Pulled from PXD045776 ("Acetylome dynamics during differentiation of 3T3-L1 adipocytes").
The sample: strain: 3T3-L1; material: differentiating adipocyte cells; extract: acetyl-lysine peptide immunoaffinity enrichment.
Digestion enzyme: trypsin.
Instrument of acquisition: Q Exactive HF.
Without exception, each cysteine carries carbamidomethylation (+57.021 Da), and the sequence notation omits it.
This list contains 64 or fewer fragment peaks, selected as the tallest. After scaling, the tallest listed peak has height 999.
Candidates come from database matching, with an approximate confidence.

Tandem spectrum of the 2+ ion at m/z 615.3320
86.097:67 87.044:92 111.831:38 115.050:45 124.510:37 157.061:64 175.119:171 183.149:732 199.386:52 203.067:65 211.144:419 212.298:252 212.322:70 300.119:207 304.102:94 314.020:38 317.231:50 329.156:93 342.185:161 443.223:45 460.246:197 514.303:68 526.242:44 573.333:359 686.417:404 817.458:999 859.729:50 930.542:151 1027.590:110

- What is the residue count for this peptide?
  Residues: 10.

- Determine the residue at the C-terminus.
  The residue is arginine (R).

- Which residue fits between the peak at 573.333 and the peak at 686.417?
  The peaks are 113.084 apart, matching leucine or isoleucine (L/I) with residue mass 113.084.

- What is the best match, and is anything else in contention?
    SDPIMLLK(ac)DR, 99%

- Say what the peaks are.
  y6 at 817.458, internal PI-CO at 183.149, internal PI at 211.144, y5 at 686.417, y4 at 573.333, b3 at 300.119, y3 at 460.246, y1 at 175.119, internal PIM at 342.185, y7 at 930.542, y8 at 1027.590, y8²⁺ at 514.303, immonium L/I at 86.097, b2 at 203.067, y3-NH3 at 443.223, b5-H2O at 526.242

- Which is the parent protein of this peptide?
  Pyruvate dehydrogenase E1 component subunit alpha, somatic form, mitochondrial (Pdha1, P35486), residues 314 to 323.

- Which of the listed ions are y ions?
  y1, y3, y4, y5, y6, y7 and y8.

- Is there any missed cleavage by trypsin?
  No missed sites.

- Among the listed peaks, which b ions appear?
  b2 and b3.